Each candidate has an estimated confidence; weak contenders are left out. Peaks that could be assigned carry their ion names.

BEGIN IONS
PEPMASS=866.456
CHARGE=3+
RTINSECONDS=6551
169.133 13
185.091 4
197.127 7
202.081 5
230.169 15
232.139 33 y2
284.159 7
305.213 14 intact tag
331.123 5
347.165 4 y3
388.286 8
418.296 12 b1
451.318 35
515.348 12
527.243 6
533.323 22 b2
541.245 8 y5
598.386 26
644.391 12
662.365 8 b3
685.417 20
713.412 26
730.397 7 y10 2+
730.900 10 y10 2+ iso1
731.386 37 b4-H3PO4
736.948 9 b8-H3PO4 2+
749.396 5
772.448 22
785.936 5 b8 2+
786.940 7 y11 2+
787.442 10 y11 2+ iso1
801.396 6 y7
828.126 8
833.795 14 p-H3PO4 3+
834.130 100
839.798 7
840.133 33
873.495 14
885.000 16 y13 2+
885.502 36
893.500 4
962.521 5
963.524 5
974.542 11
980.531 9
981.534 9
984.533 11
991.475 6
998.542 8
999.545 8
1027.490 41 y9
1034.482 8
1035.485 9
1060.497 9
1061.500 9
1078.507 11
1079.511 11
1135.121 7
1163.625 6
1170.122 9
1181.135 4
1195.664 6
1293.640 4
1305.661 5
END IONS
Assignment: (+304.21)-LDES(+79.97)PVLK(+304.21)PEFIGHDGR - 0.98
Modified residues: a TMTpro tag on the N-terminus, phosphorylation on S4 and a TMTpro tag on K8 | Calculated mass: 2596.3547 Da | Explained intensity: 30% | Cleavages seen: 11 of 16 | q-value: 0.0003 | Stretches of unproven order: P5-V6, P9-E10, F11-I12, G13-H14, G16-R17

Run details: Experimental condition: fraction: 1. Enzymatic digestion was performed using trypsin. Frag. method: HCD.